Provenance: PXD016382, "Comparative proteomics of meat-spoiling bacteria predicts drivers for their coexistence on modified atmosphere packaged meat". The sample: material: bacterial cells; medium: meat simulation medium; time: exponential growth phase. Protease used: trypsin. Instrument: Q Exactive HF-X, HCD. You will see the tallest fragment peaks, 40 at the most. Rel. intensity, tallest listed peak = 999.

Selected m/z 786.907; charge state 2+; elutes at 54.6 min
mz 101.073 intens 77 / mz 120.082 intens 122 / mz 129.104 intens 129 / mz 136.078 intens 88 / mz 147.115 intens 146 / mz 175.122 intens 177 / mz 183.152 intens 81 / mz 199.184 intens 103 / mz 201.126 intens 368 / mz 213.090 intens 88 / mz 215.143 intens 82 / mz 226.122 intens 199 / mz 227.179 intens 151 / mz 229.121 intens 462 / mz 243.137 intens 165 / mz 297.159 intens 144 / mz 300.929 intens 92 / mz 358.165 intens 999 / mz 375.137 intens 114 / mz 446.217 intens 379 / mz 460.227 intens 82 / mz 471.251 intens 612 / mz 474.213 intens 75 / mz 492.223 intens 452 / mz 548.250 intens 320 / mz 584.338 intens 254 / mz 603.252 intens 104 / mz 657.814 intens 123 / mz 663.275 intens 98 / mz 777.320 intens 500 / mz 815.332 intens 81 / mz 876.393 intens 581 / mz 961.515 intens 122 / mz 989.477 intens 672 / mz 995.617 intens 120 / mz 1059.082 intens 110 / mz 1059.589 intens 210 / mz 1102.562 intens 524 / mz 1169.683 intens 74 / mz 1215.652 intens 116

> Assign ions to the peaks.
{"y1": 175.12, "y5": 548.25, "y6": 663.28, "y7": 777.32, "y8": 876.39, "y9": 989.48, "y10": 1102.56, "y11": 1215.65, "b2": 229.12, "b3": 358.17, "b4": 471.25, "b5": 584.34, "a2": 201.13, "internal-II-CO": 199.18, "internal-LE-CO": 215.14, "internal-II": 227.18, "internal-LE": 243.14}

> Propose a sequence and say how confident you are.
DLEIILVNDGSNDR (prob. 99%)

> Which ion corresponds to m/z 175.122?
What appears at m/z 175.122 is y1, namely the last residue (R), charge 1+.

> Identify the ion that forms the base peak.
m/z: 358.165 | Ion: b3 | Description: the first 3 residues (DLE), charge 1+

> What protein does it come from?
Glycosyltransferase 2-like domain-containing protein (CKN69_01965, A0A2R7ZYX1, Carnobacterium divergens), residues 29 to 42.

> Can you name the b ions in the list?
b2, b3, b4 and b5.